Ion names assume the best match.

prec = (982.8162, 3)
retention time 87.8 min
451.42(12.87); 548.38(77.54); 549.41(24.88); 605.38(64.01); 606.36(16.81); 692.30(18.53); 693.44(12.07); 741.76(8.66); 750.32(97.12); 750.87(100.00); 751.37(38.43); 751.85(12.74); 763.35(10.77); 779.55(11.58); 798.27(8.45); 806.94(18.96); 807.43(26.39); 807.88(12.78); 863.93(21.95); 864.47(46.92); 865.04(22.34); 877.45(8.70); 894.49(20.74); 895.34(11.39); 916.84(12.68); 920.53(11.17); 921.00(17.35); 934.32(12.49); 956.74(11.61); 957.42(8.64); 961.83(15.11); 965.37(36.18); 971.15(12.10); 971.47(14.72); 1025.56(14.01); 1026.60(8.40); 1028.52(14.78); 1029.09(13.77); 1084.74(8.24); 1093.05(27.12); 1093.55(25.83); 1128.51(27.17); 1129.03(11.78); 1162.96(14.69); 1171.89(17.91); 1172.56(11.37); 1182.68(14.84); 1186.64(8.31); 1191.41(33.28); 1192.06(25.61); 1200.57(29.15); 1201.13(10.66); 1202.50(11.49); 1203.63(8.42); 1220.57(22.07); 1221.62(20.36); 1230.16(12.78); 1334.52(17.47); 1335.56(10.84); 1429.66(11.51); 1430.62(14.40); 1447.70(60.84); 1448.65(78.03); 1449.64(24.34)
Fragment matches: 451.42 y1+ +K[TMTpro], 548.38 y2+ +P, 605.38 y3+ +G, 692.30 y4+ +S, 779.55 y5+ +S, 894.49 y6+ +D, 1025.56 y7+ +M, 750.87 y11++, 807.43 y12++ +L, 863.93 y13++ +N, 920.53 y14++ +I, 1028.52 y16++ +TD, 1093.05 y17++ +Q, 763.35 b7+, 1220.57 b11+, 1334.52 b12+ +N, 1447.70 b13+ +L, 1084.74 b19++, 1128.51 b20++ +S, 877.45 y6-NH3+, 1202.50 b11-H2O+, 1429.66 b13-H2O+, 549.41 y2+ 13C, 606.36 y3+ 13C, 895.34 y6+ 13C, 1026.60 y7+ 13C, 1203.63 b11-H2O+ 13C, 1335.56 b12+ 13C
Candidates, best first:
#1 C[Carbamidomethyl]ELSSSVQTDINLPYLTMDSSGPK[TMTpro], 99%
Formula: C119[13C]7H205N29[15N]2O45S2 | Monoisotopic mass: 2945.4323 Da | Intensity explained: 46% | Cleavages seen: 13 of 23 | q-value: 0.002 | Source protein: Stress-70 protein, mitochondrial (HSPA9, P38646) | Precursor neutral mass: 2945.427 Da | Order taken from the database: C1-V7, T9-D10, P14-T17

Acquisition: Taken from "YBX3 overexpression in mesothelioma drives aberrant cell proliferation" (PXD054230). Source organism: Homo sapiens. Sample conditions: material: cultured cells; mixed conditions: mesothelioma patient-derived cell lines 7T, 8T, 13T and healthy primary control cells. The protease used was trypsin. Setup: Orbitrap Fusion Lumos, CID. Low-resolution MS/MS; allow 0.5 m/z on fragment masses.